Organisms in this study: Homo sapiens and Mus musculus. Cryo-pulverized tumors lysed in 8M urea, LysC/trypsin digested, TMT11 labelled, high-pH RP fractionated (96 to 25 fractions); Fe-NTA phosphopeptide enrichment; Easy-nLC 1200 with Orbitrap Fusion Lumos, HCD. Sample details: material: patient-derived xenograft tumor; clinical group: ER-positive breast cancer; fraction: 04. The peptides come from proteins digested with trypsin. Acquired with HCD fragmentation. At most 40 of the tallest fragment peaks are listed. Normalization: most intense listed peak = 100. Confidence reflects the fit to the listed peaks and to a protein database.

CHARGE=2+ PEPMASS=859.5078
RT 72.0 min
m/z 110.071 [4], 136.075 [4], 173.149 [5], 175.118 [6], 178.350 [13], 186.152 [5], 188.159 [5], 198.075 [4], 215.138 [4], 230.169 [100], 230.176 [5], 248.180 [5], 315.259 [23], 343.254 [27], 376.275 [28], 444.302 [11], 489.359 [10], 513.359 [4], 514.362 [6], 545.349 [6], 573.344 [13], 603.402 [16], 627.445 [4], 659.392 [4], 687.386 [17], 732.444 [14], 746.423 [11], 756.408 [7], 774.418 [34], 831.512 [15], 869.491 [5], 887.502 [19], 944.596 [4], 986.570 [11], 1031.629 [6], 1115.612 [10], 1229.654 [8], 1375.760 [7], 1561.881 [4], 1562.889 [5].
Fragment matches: 230.169 is intact tag | 315.259 is a(1) | 343.254 is b(1) | 376.275 is y(1) | 444.302 is b(2) | 489.359 is y(2) | 545.349 is a(3) | 573.344 is b(3) | 603.402 is y(3) | 659.392 is a(4) | 687.386 is b(4) | 732.444 is y(4) | 746.423 is a(5) | 756.408 is b(5)-H2O | 774.418 is b(5) | 831.512 is y(5) | 869.491 is b(6)-H2O | 887.502 is b(6) | 944.596 is y(6) | 986.570 is b(7) | 1031.629 is y(7) | 1115.612 is b(8) | 1229.654 is b(9) | 1375.760 is y(10)
Likeliest peptide: (tmt)-ITENSIVENLK(tmt)
How sure: very strong, 99%
Other candidates: nothing close
PTMs: a TMT 6/10/11-plex tag on the N-terminus and a TMT 6/10/11-plex tag on K11 | Formula: C70[13C]8H134N16[15N]2O24 | Calculated monoisotopic mass: 1717.0027 Da | Cleavages seen: 10 of 10 | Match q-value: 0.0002 | Protein match: Unconventional myosin-Ie (MYO1E, Q12965) | Order not fixed by the main ion series: none